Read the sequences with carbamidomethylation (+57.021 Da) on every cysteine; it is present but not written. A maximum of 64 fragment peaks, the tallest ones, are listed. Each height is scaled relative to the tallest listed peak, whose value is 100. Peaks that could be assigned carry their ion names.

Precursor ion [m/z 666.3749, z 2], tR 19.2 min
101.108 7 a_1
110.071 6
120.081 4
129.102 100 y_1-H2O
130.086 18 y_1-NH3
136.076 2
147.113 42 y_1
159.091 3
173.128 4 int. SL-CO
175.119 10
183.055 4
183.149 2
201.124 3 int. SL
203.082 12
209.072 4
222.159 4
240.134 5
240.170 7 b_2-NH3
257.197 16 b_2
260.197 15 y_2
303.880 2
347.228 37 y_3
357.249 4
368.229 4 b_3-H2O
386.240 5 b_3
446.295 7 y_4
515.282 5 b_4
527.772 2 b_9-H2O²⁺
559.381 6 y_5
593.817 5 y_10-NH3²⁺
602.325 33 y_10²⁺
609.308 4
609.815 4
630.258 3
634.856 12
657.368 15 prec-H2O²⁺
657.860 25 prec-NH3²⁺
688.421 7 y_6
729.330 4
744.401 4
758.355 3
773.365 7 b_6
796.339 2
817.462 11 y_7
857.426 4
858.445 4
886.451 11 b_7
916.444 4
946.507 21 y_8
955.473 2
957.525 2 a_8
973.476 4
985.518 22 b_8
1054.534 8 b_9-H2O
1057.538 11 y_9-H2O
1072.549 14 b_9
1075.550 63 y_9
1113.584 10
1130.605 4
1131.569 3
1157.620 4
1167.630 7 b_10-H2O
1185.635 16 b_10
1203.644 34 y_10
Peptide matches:
* KKEEEELVSLK (prob. 0.99)
Chemical formula: C58H102N14O21
Precursor mass error: +0.6 ppm
Intensity explained: 81%
Cleavages seen: 10 of 10
Taxon: Homo sapiens
Measured neutral mass: 1330.735 Da

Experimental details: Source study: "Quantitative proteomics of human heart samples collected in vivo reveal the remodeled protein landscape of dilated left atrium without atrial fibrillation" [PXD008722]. Source species: Homo sapiens. Sample conditions: material: right atrium biopsy; clinical group: mitral valve regurgitation; fraction: 2. Protease used: trypsin. The mass spectrometer used was Q Exactive, with HCD as the fragmentation method.